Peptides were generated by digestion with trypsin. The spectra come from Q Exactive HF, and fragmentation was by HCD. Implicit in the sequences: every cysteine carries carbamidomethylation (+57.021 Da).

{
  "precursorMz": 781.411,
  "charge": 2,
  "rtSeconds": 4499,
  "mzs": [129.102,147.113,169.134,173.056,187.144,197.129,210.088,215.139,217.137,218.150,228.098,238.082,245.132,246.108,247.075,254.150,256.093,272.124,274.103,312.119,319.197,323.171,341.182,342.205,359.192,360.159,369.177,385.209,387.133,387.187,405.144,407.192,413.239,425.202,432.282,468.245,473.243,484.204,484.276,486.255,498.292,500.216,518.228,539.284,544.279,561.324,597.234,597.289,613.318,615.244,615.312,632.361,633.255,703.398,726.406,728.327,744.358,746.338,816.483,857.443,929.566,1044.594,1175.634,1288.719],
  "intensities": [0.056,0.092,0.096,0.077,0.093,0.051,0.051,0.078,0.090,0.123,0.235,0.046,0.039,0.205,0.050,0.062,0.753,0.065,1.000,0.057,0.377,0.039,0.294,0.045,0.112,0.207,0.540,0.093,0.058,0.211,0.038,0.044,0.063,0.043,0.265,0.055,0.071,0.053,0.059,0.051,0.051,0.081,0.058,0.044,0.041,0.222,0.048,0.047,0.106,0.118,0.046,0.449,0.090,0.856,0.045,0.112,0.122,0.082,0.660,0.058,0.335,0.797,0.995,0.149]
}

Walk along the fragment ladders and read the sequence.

Converting the precursor at m/z 781.411 (2+) to neutral mass gives 1560.807 Da.

Starting from water plus a proton (19.018), the y series reads from the C-terminus:
y1 147.113: +128.095 = K
y2 218.150: +71.037 = A
y3 319.197: +101.047 = T
y4 432.282: +113.085 = L/I
y5 561.324: +129.042 = E
y6 632.361: +71.037 = A
y7 703.398: +71.037 = A
y8 816.483: +113.085 = L/I
y9 929.566: +113.083 = L/I
y10 1044.594: +115.028 = D
y11 1175.634: +131.040 = M
y12 1288.719: +113.085 = L/I
From the end of the y ladder to the whole peptide (MH+): 273.10 = possibly C(+57.02) + L/I, or S + W

b fragments, read from the N-terminus, starting with one proton (1.007):
b2 173.056: +172.049 = possibly D + G
b3 274.103: +101.047 = T
b4 387.187: +113.084 = L/I
b5 518.228: +131.041 = M
b6 633.255: +115.027 = D
b7 746.338: +113.083 = L/I

That gives [172.049 Da]TLMDLLAAELTAK; these steps do not settle the rest. L is written for L/I.

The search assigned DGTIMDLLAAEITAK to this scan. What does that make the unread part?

- DG: calculated 172.048, observed 172.049
The peptide's calculated mass is 1560.807 Da.

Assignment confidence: near certain, 99%
Ions assigned: 147.11 y1+, 218.15 y2+, 319.20 y3+, 432.28 y4+, 561.32 y5+, 632.36 y6+, 703.40 y7+, 816.48 y8+, 929.57 y9+, 1044.59 y10+, 1175.63 y11+, 1288.72 y12+, 173.06 b2+, 274.10 b3+, 387.19 b4+, 518.23 b5+, 633.26 b6+, 746.34 b7+, 129.10 y1-H2O+, 256.09 b3-H2O+, 369.18 b4-H2O+, 500.22 b5-H2O+, 615.24 b6-H2O+, 728.33 b7-H2O+, 246.11 a3+, 359.19 a4+, 187.14 internal-TI-CO, 197.13 internal-TI-H2O, 215.14 internal-TI, 217.14 internal-IM-CO, 245.13 internal-IM, 247.08 internal-MD, 272.12 internal-AAE, 342.21 internal-DLL, 360.16 internal-IMD, 385.21 internal-LAAE, 413.24 internal-DLLA, 473.24 internal-IMDL